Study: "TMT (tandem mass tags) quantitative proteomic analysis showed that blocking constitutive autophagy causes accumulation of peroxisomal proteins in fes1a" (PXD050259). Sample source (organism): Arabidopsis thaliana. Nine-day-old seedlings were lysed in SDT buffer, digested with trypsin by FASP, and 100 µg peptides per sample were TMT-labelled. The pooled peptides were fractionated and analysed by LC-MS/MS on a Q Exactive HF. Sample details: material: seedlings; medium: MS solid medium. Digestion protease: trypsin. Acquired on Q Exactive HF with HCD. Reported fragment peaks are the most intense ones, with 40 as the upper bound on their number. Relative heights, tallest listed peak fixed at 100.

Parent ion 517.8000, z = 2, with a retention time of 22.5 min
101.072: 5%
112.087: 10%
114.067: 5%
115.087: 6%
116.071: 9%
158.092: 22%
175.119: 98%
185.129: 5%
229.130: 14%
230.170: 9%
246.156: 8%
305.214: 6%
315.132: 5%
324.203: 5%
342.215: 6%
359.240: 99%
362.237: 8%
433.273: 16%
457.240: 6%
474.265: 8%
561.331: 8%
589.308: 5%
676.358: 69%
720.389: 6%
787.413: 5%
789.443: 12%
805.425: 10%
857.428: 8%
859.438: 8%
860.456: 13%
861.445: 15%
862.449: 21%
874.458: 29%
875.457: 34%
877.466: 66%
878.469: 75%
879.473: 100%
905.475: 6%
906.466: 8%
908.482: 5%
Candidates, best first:
- [TMTpro]-GAQDLAR: 0.99
Mods: a TMTpro tag on the N-terminus
Elemental formula: C37[13C]7H76N12[15N]2O14
Calculated mass: 1033.5841 Da
Mass error: +1.3 ppm
Intensity explained: 47%
Cleavages seen: 6 of 6
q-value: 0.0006
Measured neutral mass: 1033.585 Da
Order not fixed by the main ion series: none
Annotation: 359.240 [y3], 175.119 [y1], 676.358 [b4], 158.092 [y1-NH3], 433.273 [b2], 229.130 [y2-NH3], 789.443 [b5], 112.087 [Imm-R-NH3], 246.156 [y2], 474.265 [y4], 561.331 [b3], 362.237 [b1], 457.240 [y4-NH3], 342.215 [y3-NH3], 305.214 [cleaved tag], 315.132 [int. AQD], 185.129 [int. LA], 101.072 [Imm-Q]